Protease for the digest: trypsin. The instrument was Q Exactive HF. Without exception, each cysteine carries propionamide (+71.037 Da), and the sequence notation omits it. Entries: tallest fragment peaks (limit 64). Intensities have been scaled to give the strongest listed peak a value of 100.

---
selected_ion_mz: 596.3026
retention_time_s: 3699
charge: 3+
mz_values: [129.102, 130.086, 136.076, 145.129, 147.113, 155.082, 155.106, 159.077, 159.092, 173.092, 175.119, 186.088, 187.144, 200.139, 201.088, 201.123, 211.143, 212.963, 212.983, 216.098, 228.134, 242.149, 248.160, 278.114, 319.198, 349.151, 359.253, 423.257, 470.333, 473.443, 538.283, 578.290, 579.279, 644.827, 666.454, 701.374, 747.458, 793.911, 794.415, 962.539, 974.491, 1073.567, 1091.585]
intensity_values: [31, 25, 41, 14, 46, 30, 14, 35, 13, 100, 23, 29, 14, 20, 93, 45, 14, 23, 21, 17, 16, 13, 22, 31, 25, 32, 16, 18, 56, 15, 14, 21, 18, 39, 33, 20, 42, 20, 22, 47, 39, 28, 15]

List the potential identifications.
AEANLSQVADHLDYIK
Certainty: 99%
Other candidates: none found

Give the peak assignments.
- 147.113: y1
- 423.257: y3
- 538.283: y4
- 974.491: y8
- 1073.567: y9
- 644.827: y11^2
- 701.374: y12^2
- 793.911: y14^2
- 201.088: b2
- 129.102: y1-H2O
- 130.086: y1-NH3
- 173.092: a2
- 136.076: imm(Y)
- 794.415: y14^2 M+1